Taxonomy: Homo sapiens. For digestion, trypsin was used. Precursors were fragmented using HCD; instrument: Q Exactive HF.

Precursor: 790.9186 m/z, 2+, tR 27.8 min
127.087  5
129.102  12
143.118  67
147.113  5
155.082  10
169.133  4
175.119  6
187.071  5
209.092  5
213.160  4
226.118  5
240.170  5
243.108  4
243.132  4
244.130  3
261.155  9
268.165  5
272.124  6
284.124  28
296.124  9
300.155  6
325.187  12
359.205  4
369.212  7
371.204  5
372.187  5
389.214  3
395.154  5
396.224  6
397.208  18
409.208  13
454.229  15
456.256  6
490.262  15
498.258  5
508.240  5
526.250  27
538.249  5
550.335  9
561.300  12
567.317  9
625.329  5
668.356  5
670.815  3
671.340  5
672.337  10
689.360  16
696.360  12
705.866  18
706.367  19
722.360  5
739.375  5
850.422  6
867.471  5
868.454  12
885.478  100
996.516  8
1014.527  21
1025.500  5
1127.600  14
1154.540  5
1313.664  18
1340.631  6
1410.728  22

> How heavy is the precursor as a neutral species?
Take the m/z, subtract 1.00728, multiply what remains by 2, and you get 1579.823 Da.

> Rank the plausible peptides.
(cam)-LPGELEPVQATQNK (90%)

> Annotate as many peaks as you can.
127.087,internal-PG-28
129.102,y1-18
143.118,a1
147.113,y1
155.082,internal-PG
187.071,internal-GE
240.170,a2
243.108,internal-QN
243.132,internal-EL
244.130,y2-17
261.155,y2
268.165,b2
284.124,internal-PGE
300.155,internal-GEL
325.187,b3
371.204,y3-18
372.187,y3-17
389.214,y3
396.224,internal-PVQA
397.208,internal-PGEL
454.229,b4
490.262,y4
526.250,internal-PGELE
561.300,y5
567.317,b5
625.329,internal-PVQATQ
671.340,y6-18
672.337,y6-17
689.360,y6
696.360,b6
705.866,y13^2
706.367,y13^2 iso1
867.471,y8-18
868.454,y8-17
885.478,y8
996.516,y9-18
1014.527,y9
1127.600,y10
1313.664,y12
1410.728,y13

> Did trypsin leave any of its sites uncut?
It has none.

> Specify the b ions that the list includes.
b2, b3, b4, b5 and b6.

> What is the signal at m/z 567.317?
The annotation at m/z 567.317 is b5, which stands for the first 5 residues (LPGEL), charge 1+.

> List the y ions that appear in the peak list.
y1, y2, y3, y4, y5, y6, y8, y9, y10, y12 and y13.